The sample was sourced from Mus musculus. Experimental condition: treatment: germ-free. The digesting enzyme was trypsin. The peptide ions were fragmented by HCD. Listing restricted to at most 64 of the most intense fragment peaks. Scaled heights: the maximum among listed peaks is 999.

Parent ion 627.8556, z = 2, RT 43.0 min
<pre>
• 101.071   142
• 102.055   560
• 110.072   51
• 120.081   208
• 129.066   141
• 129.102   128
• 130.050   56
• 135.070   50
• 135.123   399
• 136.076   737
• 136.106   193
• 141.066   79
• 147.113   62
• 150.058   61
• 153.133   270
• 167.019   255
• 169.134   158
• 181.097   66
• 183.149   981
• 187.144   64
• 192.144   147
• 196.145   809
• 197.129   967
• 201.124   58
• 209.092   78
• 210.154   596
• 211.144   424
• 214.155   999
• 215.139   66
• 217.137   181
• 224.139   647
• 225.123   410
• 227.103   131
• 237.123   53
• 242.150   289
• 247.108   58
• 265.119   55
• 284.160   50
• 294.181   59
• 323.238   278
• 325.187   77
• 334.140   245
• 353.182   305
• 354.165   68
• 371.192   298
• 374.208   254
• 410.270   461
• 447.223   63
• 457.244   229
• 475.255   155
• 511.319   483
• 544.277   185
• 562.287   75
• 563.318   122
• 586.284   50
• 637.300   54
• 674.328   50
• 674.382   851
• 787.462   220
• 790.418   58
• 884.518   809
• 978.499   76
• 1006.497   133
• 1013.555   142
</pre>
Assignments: y1 +K[+6.0201] at 153.133 | y2 +G at 210.154 | y3 +L at 323.238 | y4 +S at 410.270 | y5 +T at 511.319 | y6 +Y at 674.382 | y7 +I at 787.462 | y8 +P at 884.518 | y9 +E at 1013.555 | b2 +QL at 242.150 | b3 +E at 371.192 | y1-H2O at 135.123 | y1-NH3 at 136.106 | y2-H2O at 192.144 | b2-H2O at 224.139 | b2-NH3 at 225.123 | b3-H2O at 353.182 | b3-NH3 at 354.165 | b5-H2O at 563.318 | a1 at 101.071 | a2 at 214.155 | internal PI-CO at 183.149 | internal SL at 201.124 | internal EP-H2O at 209.092 | internal PI at 211.144 | internal EP at 227.103 | internal YT-CO at 237.123 | internal YT-H2O at 247.108 | internal YT at 265.119 | internal PIY at 374.208 | internal PIYT at 475.255 | internal PIYTS at 562.287 | imm(E) at 102.055 | imm(Y) at 136.076
Best match: QLEPIYTSLGK[+6.0201]
Reliability: 99%
Modifications: a heavy SILAC label on K11
Theoretical neutral mass: 1253.6963 Da
Explained intensity: 71%
Bonds covered: 9 of 10
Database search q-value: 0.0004
Protein: Protein disulfide-isomerase A4 (Pdia4, P08003)
Location: 553-563
Protein's organism: Mus musculus
Measured neutral mass: 1253.697 Da
Residues whose order the peaks leave open: Q1-L2